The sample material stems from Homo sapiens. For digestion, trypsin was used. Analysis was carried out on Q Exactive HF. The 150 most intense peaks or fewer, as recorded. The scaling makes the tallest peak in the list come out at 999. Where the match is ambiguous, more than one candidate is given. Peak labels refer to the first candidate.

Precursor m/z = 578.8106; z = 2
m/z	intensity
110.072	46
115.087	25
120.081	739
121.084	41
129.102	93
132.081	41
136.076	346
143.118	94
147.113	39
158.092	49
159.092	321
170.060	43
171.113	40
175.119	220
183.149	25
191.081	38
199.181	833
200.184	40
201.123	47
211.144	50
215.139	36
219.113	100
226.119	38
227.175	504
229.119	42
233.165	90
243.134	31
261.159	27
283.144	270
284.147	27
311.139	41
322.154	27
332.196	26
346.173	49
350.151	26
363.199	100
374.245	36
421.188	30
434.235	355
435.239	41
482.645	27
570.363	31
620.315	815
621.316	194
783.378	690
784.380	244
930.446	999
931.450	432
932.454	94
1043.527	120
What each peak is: none made
Match: unknown